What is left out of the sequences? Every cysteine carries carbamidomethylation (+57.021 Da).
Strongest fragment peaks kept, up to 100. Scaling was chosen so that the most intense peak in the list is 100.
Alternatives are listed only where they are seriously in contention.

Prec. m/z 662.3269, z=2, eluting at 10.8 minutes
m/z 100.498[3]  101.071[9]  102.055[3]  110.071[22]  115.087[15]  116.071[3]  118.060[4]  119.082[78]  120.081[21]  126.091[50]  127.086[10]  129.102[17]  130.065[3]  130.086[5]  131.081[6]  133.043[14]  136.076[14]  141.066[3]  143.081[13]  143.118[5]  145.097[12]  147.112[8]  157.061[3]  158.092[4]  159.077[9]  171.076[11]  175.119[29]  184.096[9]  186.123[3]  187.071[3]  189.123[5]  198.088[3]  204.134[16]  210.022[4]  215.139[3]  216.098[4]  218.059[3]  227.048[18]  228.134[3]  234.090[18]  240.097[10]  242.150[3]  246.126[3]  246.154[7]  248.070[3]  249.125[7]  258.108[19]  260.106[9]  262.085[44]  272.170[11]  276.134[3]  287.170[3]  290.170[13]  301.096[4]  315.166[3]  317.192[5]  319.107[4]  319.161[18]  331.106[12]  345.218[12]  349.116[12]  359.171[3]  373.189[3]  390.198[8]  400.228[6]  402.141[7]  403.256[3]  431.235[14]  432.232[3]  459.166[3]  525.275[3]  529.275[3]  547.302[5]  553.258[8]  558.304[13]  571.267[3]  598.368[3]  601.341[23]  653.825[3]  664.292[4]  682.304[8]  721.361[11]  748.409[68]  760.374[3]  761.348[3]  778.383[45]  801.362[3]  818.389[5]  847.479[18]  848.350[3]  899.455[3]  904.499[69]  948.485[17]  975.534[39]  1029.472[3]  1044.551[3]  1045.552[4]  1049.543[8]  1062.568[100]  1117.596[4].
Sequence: TCSAGVFK[Acetyl]NAAR (almost certain, 99%)
Precursor mass error: -0.7 ppm | Bond coverage: 10 of 11 | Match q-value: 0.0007 | Protein match: UvrABC system protein C (uvrC, Q9Z512) | Protein's organism: Streptomyces coelicolor | Precursor neutral mass: 1322.639 Da
Peak labels: 175.119: y1, 246.154: y2, 317.192: y3, 431.235: y4, 601.341: y5, 748.409: y6, 847.479: y7, 904.499: y8, 975.534: y9, 1062.568: y10, 262.085: b2, 349.116: b3, 158.092: y1-NH3, 1044.551: y10-H2O, 331.106: b3-H2O, 402.141: b4-H2O, 459.166: b5-H2O, 234.090: a2, 115.087: internal AA-CO, 131.081: internal SA-CO, 141.066: internal SA-H2O, 143.081: internal AA, 159.077: internal SA, 198.088: internal SAG-H2O, 216.098: internal SAG, 228.134: internal AGV, 248.070: internal CS, 301.096: internal CSA-H2O, 315.166: internal SAGV, 319.107: internal CSA, 120.081: Imm-F, 126.091: Imm-K(ac)-NH3, 133.043: Imm-C(cam), 143.118: Imm-K(ac), 1045.552: y10-H2O M+1

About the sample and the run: Sample origin: Streptomyces coelicolor. Conditions of this sample: strain: M145; material: mycelium cells; medium: TSB with 50 mM glucose; time: log phase, 2 days. The sample was digested using trypsin. Which instrument and fragmentation? Q Exactive HF-X and HCD.